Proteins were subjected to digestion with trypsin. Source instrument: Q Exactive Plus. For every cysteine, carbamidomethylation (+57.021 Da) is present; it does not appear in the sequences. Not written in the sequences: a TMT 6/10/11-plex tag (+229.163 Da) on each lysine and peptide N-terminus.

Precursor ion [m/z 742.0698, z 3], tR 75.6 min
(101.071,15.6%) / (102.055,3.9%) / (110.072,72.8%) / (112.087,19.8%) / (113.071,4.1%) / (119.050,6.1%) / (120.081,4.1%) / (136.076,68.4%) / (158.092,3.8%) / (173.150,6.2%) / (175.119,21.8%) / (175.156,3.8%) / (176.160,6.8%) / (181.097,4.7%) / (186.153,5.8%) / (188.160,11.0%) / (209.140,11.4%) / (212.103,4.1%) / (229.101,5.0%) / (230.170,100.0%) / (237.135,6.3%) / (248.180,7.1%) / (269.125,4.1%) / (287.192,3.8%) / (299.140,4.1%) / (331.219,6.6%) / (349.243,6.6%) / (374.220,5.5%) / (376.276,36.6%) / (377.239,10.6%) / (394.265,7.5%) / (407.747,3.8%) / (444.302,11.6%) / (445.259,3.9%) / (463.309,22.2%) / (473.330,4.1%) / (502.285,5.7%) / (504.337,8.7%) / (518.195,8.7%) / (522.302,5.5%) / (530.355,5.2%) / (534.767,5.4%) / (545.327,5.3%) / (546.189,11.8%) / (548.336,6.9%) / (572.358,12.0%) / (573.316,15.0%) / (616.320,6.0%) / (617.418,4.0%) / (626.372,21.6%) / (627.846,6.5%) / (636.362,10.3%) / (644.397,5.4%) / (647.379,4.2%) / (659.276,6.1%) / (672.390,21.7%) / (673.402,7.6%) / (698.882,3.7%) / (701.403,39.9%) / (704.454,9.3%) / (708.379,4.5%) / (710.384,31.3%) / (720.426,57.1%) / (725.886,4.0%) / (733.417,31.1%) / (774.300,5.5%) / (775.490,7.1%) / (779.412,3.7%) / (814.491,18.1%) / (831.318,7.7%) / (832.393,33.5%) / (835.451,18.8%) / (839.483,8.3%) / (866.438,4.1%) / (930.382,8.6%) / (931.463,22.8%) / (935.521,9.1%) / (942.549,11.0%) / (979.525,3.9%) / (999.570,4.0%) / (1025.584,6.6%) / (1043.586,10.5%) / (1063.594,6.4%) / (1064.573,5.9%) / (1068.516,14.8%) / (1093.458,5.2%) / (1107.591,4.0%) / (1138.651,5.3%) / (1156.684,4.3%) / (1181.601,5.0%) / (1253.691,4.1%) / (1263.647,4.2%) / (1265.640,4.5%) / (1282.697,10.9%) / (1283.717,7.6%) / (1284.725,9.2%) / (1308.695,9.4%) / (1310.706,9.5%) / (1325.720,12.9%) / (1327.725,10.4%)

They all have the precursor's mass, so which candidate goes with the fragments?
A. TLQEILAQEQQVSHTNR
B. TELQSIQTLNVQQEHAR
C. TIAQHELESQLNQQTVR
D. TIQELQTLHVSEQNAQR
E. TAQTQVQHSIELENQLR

D

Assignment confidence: very high, 99%
Peak identities: {"y1": 175.12, "y3": 374.22, "y5": 616.32, "y7": 832.39, "y8": 931.46, "y9": 1068.52, "y9(2+)": 534.77, "y10": 1181.60, "b1": 331.22, "b2": 444.30, "b3": 572.36, "b4": 701.40, "b5": 814.49, "b6": 942.55, "b7": 1043.59, "b8": 1156.68, "b9(2+)": 647.38, "y1-NH3": 158.09, "y11-NH3": 1265.64, "b7-H2O": 1025.58, "b8-H2O": 1138.65, "imm. Q": 101.07, "imm. E": 102.06, "imm. H": 110.07, "imm. R-NH3": 112.09, "tag ion": 230.17}